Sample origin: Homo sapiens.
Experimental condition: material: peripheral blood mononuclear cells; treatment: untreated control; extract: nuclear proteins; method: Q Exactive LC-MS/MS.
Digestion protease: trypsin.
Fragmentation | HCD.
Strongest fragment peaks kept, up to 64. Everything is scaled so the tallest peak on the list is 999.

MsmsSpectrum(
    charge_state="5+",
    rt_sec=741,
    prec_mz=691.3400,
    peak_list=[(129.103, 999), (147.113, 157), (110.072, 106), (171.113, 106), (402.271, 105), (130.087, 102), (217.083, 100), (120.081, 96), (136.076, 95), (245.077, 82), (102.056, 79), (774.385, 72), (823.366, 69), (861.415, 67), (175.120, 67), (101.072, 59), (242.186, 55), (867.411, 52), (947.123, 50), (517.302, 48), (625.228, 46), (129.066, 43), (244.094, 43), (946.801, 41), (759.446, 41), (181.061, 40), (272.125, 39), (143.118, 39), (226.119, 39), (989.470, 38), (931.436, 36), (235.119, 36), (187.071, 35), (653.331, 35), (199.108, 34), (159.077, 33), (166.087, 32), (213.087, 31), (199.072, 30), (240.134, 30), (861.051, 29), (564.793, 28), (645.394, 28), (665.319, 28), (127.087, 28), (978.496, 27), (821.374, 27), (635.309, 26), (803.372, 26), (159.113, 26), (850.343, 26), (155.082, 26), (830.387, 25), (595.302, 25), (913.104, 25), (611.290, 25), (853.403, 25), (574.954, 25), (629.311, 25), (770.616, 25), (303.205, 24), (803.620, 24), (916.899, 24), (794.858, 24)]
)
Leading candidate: LKDEETNEDSGRDLKPHEDQQDINKDVGVK selected as M+1 (confidence 0.90)
Modified residues: none | Theoretical neutral mass: 3450.6499 Da | Matched intensity: 51% | Protein: Erbin (ERBIN, Q96RT1) | Species: Homo sapiens | Precursor neutral mass: 3451.664 Da (M+1 peak) | Residues whose order the peaks leave open: L1-K2, D3-E4, E5-N7, E8-K15, P16-I23, G28-V29
Fragment matches: Q immonium 101.072, E immonium 102.056, H immonium 110.072, y1-H2O 129.103, y1-NH3 130.087, y1 147.113, b4-NH3++ 235.119, b2 242.186, DVG internal 272.125, y3 303.205, y4 402.271, y5 517.302, y6 645.394, y7 759.446, b7 830.387, y15++ 861.415, y26+++ 989.470